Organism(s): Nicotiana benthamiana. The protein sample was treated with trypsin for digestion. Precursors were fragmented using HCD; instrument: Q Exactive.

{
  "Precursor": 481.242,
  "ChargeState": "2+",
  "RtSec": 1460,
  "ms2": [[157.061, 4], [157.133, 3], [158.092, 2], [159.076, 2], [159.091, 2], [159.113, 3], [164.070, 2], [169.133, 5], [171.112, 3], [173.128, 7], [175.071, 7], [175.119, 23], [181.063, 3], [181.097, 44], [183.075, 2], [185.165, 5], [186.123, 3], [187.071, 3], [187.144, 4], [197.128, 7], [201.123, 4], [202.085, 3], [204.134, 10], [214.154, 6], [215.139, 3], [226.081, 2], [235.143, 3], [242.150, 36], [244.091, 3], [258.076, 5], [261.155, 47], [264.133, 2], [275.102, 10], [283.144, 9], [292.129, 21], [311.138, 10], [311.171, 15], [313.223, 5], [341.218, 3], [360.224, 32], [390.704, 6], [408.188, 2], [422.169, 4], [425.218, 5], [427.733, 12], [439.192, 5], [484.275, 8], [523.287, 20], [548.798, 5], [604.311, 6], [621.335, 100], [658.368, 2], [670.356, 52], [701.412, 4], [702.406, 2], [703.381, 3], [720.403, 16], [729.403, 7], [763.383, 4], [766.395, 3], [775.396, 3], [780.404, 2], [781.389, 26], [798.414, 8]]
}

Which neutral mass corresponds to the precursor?
960.469 Da; that is (m/z − 1.00728) times 2.

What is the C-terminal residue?
Lysine (K)

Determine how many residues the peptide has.
It has 8 residues.

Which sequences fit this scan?
YQFYVGGK
How sure: firm, 99%

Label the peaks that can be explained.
{"y2-H2O": 186.123, "y2": 204.134, "y3": 261.155, "a2": 264.133, "b2-NH3": 275.102, "b2": 292.129, "y4": 360.224, "b3-NH3": 422.169, "y5": 523.287, "y6": 670.356, "y7-NH3": 781.389, "y7": 798.414}

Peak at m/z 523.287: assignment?
At m/z 523.287: y5, corresponding to the last 5 residues (YVGGK), charge 1+.

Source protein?
Early nodulin-like protein 1 (LOC104217863, A0A1U7VVR3, Nicotiana sylvestris), residues 22 to 29.

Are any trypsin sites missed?
Zero.

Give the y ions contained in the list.
y2, y3, y4, y5, y6 and y7.